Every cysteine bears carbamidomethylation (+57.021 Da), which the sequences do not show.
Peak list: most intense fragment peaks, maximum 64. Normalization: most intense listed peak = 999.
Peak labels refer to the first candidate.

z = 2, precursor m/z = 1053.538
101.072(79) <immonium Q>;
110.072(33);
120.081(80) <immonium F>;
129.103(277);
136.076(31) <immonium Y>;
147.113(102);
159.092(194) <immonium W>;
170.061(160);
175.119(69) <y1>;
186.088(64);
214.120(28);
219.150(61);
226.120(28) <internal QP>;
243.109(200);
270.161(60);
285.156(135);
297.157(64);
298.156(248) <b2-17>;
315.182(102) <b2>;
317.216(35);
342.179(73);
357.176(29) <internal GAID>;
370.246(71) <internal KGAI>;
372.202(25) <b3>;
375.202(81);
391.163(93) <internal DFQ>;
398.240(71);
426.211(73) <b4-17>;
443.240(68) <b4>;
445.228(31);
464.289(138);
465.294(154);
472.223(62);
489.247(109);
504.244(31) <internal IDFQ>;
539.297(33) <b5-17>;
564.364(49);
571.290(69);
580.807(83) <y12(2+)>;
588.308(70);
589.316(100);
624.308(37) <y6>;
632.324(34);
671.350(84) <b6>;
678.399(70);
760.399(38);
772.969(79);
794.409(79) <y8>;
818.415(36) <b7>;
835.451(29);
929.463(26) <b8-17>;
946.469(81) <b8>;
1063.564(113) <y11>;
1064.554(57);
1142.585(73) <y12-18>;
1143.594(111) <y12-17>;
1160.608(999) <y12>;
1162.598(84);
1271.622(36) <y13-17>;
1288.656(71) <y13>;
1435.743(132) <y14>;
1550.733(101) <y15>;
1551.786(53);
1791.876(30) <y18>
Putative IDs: {"WKGAIDFQPPATGLGTYAGR": 0.99}
Modified residues: none | Theoretical neutral mass: 2105.0694 Da | Source protein: Transketolase (NCU01328, F5HDV2) | Residues: 392-411 | Measured neutral mass: 2105.061 Da

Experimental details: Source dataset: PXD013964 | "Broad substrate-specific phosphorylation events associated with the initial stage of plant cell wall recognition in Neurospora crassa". Sample species: Neurospora crassa. Experimental condition: strain: FGSC 2489; genotype: wild type; medium: Vogel's salts, pre-grown on 2% sucrose; treatment: D-xylose; dose: 2 mM; time: 2 minute. Digestion enzyme: trypsin. For these measurements the instrument was Q Exactive.